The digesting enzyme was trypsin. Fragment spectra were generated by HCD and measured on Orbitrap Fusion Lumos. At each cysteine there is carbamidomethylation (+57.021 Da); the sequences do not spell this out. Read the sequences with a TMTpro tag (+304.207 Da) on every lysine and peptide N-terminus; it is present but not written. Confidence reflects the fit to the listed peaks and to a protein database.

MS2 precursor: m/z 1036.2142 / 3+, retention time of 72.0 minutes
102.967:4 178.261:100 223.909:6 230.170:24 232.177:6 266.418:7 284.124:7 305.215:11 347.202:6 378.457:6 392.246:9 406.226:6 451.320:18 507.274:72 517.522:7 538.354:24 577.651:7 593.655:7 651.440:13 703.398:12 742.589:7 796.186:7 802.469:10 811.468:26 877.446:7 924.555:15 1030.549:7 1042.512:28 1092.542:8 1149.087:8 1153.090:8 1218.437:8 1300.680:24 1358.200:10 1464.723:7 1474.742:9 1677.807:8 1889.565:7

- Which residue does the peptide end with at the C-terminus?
  K, that is, lysine.

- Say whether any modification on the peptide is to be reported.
  No modifications to list.

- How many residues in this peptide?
  The peptide has 22 residues.

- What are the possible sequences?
  SDPVVSYRETVSEESNVLCLSK, very strong

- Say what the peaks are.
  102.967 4 ?
178.261 100 ?
223.909 6 ?
230.170 24 ?
232.177 6 ?
266.418 7 ?
284.124 7 ?
305.215 11 intact tag
347.202 6 ?
378.457 6 ?
392.246 9 b1
406.226 6 ?
451.320 18 y1
507.274 72 b2
517.522 7 ?
538.354 24 y2
577.651 7 ?
593.655 7 ?
651.440 13 y3
703.398 12 b4
742.589 7 ?
796.186 7 ?
802.469 10 b5
811.468 26 y4
877.446 7 b13^2
924.555 15 y5
1030.549 7 precursor-NH3^3
1042.512 28 b16^2
1092.542 8 ?
1149.087 8 ?
1153.090 8 y17^2
1218.437 8 ?
1300.680 24 y20^2
1358.200 10 y21^2
1464.723 7 ?
1474.742 9 ?
1677.807 8 ?
1889.565 7 ?

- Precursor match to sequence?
  Against the calculated m/z of 1036.2123, the error is +1.9 ppm.

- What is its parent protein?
  Elongation factor 2 (Eef2, P58252), residues 573 to 594.

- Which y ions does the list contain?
  y1, y2, y3, y4, y5, y17, y20 and y21.

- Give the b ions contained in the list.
  b1, b2, b4, b5, b13 and b16.